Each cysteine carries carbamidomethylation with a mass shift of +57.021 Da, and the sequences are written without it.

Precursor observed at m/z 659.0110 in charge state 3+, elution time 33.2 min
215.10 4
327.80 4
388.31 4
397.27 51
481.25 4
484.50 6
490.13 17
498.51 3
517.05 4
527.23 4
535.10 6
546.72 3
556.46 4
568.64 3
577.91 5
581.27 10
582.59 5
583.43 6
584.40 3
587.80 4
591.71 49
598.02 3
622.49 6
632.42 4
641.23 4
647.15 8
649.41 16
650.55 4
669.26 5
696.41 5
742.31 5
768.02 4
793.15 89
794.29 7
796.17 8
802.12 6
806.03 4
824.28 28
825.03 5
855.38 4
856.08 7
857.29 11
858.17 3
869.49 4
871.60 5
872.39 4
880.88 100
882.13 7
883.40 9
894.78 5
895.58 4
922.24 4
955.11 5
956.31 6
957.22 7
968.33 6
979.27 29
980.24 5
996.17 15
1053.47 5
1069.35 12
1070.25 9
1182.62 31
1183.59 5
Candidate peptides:
1. TLIIKLNSIGEPDSDGM(+15.99)R [very strong]
Mods: oxidation on M17 | Formula: C83H143N23O30S | Mass error: +1.0 ppm | Intensity explained: 62% | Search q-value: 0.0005 | From protein: Pyruvate carboxylase (C8U37_10548, A0A2T5IMW3) | Taxon: Trichococcus patagoniensis | Measured neutral mass: 1974.011 Da
Ion assignments:
- b2, 215.10
- y7^2, 397.27
- b10^2, 527.23
- y10^2, 546.72
- y5 or y11-H2O^2, 581.27
- b11^2, 591.71
- y12^2, 647.15
- y7, 793.15
- y7 M+1, 794.29
- y15^2, 824.28
- y16^2, 880.88
- b8, 883.40
- y8, 922.24
- y9, 979.27
- y9 M+1, 980.24
- b10, 1053.47
- b11, 1182.62
- b11 M+1, 1183.59

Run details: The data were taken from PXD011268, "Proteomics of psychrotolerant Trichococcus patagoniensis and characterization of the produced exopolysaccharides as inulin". Sample organism: Trichococcus patagoniensis. Sample details: strain: DSM 18806T; material: cells; treatment: growth at 30 °C; extract: French press lysate, in-gel tryptic digest; fraction: gel slice a. The proteins underwent trypsin digestion. The measurements used LTQ Orbitrap as the mass spectrometer and CID for fragmentation. The fragment scans are low resolution (about ±0.5 m/z).